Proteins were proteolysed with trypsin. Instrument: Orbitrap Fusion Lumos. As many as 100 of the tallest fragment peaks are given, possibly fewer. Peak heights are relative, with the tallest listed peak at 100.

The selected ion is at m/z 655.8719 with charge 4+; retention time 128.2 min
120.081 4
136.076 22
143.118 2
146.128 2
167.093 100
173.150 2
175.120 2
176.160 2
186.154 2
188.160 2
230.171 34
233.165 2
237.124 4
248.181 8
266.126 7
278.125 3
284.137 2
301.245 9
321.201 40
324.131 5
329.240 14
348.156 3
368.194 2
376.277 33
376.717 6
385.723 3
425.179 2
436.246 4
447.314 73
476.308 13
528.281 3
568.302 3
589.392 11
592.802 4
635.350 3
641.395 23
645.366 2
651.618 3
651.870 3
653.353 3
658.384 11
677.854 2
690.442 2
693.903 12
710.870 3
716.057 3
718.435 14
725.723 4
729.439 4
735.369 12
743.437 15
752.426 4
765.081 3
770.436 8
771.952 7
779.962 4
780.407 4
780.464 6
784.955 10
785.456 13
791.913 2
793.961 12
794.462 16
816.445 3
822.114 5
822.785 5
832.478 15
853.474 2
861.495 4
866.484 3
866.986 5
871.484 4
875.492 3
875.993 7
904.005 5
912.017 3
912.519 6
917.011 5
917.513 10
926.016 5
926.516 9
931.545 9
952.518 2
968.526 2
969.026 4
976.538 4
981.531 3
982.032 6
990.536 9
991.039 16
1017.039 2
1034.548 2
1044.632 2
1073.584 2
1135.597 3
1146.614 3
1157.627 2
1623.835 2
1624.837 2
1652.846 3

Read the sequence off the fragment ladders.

The neutral mass of the precursor (m/z 655.8719, 4+) is 2619.458 Da.

From the C-terminus, the y series, with water plus one proton (19.018) as its origin:
y1 376.277: +357.259 = K(+229.16)
y2 447.314: +71.037 = A
y3 641.395: +194.081 = H(+57.02)
y4 770.436: +129.041 = E
y5 871.484: +101.048 = T
y6 1034.548: +163.064 = Y
y7 1135.597: +101.049 = T
Last y ion to MH+: 1484.87 = an unassigned stretch

b series (read from the N-terminus; start 1.007, a proton):
b1 329.240: +328.233 = V with the terminal +229.16
b2 476.308: +147.068 = F
b3 589.392: +113.084 = L/I
b4 718.435: +129.043 = E
b5 832.478: +114.043 = N
b6 931.545: +99.067 = V
b7 1044.632: +113.087 = L/I

Between the cleavages of b 1044.632 and y 1135.597, by the precursor mass: 441.24 = an unassigned stretch

Reading, N- to C-terminus: (tmt)-VFLENVL<441.24>TYTEH(cam)AK(tmt) (unresolved stretches are given as masses). L stands for leucine or isoleucine, which have the same mass.

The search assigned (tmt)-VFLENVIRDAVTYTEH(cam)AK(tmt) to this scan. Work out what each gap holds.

441.24 Da is RDAV, whose residues add up to 441.234.
The peptide's calculated mass is 2619.443 Da.

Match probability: 90%
Ion assignments: 120.081 = F immonium, 136.076 = Y immonium, 230.171 = cleaved tag, 266.126 = internal-H(cam)A, 301.245 = a1+, 321.201 = y3++, 324.131 = internal-EH(cam), 329.240 = b1+, 376.277 = y1+, 376.717 = y4-H2O++, 385.723 = y4++, 425.179 = internal-TEH(cam), 436.246 = y5++, 447.314 = y2+, 476.308 = b2+, 568.302 = y7++, 589.392 = b3+, 641.395 = y3+, 651.618 = parent-NH3++++, 651.870 = parent-NH3++++ iso1, 653.353 = y9++, 658.384 = b9++, 690.442 = a4+, 693.903 = b10++, 710.870 = y10++, 718.435 = b4+, 743.437 = b11++, 752.426 = y4-H2O+, 770.436 = y4+, 780.407 = y11-NH3++, 784.955 = b12-H2O++, 785.456 = b12-H2O++ iso1, 793.961 = b12++, 794.462 = b12++ iso1, 832.478 = b5+, 853.474 = y5-H2O+, 866.484 = b13-H2O++, 866.986 = b13-NH3++, 871.484 = y5+, 875.492 = b13++, 875.993 = b13++ iso1, 917.011 = b14-H2O++, 917.513 = b14-H2O++ iso1, 926.016 = b14++, 926.516 = b14++ iso1, 931.545 = b6+, 981.531 = b15-H2O++, 982.032 = b15-NH3++, 990.536 = b15++, 991.039 = b15++ iso1, 1034.548 = y6+, 1044.632 = b7+, 1135.597 = y7+, 1146.614 = y17++